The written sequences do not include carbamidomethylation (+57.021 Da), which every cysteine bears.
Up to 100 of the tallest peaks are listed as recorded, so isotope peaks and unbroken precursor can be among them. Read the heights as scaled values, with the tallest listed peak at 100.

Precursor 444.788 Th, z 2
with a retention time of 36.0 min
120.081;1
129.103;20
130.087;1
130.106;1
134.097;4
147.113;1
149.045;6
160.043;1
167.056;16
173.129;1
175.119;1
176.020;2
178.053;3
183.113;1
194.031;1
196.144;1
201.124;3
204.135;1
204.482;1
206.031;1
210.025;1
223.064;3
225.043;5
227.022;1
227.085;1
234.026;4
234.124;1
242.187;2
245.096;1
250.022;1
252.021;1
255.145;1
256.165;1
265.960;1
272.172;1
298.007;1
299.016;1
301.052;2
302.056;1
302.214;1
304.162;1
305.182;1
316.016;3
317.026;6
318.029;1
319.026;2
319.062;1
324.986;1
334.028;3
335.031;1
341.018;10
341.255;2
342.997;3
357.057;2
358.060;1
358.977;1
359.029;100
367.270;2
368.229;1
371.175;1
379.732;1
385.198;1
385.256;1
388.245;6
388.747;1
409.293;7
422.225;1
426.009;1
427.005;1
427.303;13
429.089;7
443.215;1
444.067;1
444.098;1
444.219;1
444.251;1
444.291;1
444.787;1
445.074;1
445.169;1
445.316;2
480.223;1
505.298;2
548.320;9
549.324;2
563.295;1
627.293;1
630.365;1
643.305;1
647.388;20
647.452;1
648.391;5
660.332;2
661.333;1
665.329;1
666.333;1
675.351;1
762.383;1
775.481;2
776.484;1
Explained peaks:
- y(1) +R, 175.119
- y(2) +P, 272.172
- y(3) +L, 385.256
- y(4) +Y, 548.320
- y(5) +V, 647.388
- y(6) +K, 775.481
- y(6)²⁺, 388.245
- b(2) +IK, 242.187
- b(3) +V, 341.255
- y(2)-NH3, 255.145
- y(3)-NH3, 368.229
- y(5)-NH3, 630.365
- y(6)-NH3²⁺, 379.732
- prec²⁺, 444.787
- y(6)²⁺ 13C, 388.747
- y(4) 13C, 549.324
- y(5) 13C, 648.391
- y(6) 13C, 776.484
Best hit: IKVYLPR (fairly high)
PTMs: none
Elemental formula: C43H73N11O9
Theoretical neutral mass: 887.5593 Da
Matched intensity: 17%
Backbone bonds with an ion: 6 of 6
From protein: Ovalbumin (SERPINB14, P01012)
Protein's organism: Gallus gallus
Neutral mass: 887.561 Da
Residues whose order the peaks leave open: none

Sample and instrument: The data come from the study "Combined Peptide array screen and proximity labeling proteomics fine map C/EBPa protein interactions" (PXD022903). The biological source of the sample is Homo sapiens. Digestion enzyme: trypsin. Fragmented using HCD.